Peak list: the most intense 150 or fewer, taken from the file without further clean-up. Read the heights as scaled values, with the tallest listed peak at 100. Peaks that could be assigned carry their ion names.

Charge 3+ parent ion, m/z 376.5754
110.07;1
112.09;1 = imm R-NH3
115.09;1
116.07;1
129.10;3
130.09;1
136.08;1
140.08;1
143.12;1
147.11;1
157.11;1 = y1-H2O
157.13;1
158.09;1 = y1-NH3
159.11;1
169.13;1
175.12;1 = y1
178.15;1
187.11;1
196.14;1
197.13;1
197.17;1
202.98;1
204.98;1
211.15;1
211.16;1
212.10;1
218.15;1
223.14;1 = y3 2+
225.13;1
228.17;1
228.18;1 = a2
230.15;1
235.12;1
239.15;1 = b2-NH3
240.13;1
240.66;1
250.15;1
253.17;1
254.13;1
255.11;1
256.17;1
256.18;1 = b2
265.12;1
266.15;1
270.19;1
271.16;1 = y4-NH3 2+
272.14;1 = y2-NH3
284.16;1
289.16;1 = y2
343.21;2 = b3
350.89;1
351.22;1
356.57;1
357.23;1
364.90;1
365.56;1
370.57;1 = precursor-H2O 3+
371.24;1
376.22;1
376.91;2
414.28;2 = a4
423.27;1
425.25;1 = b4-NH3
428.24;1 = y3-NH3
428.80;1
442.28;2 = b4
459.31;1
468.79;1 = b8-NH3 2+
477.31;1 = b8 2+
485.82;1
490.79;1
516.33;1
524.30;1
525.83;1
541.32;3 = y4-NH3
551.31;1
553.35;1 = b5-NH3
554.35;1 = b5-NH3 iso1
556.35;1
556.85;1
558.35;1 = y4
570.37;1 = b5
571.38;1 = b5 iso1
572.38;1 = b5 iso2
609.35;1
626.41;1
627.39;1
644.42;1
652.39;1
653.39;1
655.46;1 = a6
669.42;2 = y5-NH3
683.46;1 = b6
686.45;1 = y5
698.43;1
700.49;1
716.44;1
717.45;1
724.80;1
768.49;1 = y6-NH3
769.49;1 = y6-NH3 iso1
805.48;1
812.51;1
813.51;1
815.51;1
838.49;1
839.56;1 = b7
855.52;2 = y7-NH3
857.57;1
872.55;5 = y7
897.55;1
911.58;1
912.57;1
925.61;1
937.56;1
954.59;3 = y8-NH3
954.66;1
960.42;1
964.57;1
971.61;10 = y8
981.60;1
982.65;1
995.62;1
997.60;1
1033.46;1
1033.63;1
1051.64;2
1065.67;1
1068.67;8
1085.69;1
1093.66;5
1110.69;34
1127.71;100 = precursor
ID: RVSVKLRNR - secure
Mods: none
Molecular formula: C47H90N20O12
Matched intensity: 65%
Stretches of unproven order: none

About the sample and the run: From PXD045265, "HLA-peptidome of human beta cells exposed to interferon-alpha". The biological source of the sample is Homo sapiens. Experimental condition: strain: ECN90 beta-cell line; material: pancreatic beta cells; treatment: interferon-alpha; fraction: even HPLC fractions pool. Protease: none. Tandem mass spectra were obtained on Q Exactive HF.